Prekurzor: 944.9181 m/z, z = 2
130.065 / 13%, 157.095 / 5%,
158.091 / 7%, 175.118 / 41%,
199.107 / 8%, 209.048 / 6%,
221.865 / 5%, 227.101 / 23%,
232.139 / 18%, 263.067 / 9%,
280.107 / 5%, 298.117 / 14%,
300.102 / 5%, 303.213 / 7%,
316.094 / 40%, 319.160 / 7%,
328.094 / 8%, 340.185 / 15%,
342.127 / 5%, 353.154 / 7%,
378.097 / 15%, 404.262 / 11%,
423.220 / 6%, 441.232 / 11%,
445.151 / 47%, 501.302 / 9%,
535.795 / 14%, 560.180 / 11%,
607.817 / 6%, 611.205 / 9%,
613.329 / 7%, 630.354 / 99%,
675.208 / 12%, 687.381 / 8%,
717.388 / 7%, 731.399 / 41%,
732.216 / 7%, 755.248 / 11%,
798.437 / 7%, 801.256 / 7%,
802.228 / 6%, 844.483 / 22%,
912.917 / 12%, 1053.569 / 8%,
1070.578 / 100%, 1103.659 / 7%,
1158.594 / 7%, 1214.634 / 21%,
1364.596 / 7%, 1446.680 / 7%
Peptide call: (pyro)-QWM(ox)DDGSPELTPETKR
Reliability: 0.99
Other contenders: n/a
Monoisotopic mass: 1887.8309 Da
Matched intensity: 74%
Peak labels: 158.091 is y1-NH3, 175.118 is y1, 199.107 is internal TP, 227.101 is internal PE, 263.067 is internal M(ox)D, 280.107 is b2-H2O, 298.117 is b2, 303.213 is y2, 340.185 is internal PEL, 378.097 is internal M(ox)DD, 404.262 is y3, 441.232 is internal PELT, 445.151 is b3, 535.795 is y9(2+), 560.180 is b4, 607.817 is y11(2+), 611.205 is b5-CH4SO, 613.329 is y5-NH3, 630.354 is y5, 675.208 is b5, 731.399 is y6, 732.216 is b6, 801.256 is b7-H2O, 802.228 is b7-NH3, 844.483 is y7, 912.917 is precursor-CH4SO(2+), 1070.578 is y9, 1214.634 is y11

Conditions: Sample from Nitrospira moscoviensis. Digestion protease: trypsin. Analysis was carried out on Q Exactive.